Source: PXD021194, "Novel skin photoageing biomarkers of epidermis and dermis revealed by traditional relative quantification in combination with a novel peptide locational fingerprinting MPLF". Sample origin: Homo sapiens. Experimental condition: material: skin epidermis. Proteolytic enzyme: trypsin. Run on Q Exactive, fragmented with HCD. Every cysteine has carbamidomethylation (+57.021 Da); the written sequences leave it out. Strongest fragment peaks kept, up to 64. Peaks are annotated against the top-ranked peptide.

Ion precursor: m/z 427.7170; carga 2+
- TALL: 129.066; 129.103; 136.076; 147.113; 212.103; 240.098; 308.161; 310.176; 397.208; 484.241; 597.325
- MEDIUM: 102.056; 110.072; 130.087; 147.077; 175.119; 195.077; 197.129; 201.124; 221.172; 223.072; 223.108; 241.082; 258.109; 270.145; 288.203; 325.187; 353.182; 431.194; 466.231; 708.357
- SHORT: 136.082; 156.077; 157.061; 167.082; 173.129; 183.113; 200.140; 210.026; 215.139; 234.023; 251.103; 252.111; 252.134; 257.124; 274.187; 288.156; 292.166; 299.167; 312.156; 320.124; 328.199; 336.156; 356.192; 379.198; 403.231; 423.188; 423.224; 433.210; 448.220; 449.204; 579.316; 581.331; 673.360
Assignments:
y1: 147.113
y2: 310.176
y3: 397.208
y4: 484.241
y5: 597.325
y5(2+): 299.167
b2: 258.109
y1-18: 129.103
y1-17: 130.087
y2-18: 292.166
y3-18: 379.198
y4-18: 466.231
y5-18: 579.316
y6-17: 708.357
b2-18: 240.098
b2-17: 241.082
b3-18: 353.182
a1: 102.056
internal-IS-28: 173.129
internal-IS-18: 183.113
internal-IS: 201.124
internal-SY-28: 223.108
internal-SY: 251.103
internal-ISS-18: 270.145
internal-ISS: 288.156
Y immonium: 136.076
Proposed sequence: EQISSYK
Posterior probability: 99%
PTMs: none; Chemical formula: C37H59N9O14; Monoisotopic mass: 853.4181 Da; Matched intensity: 67%; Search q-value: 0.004; Protein match: Keratin, type I cytoskeletal 10 (KRT10, P13645); Species: Homo sapiens; Neutral mass: 853.419 Da; Termini: one end was not made by the enzyme; Residues whose order the peaks leave open: E1-Q2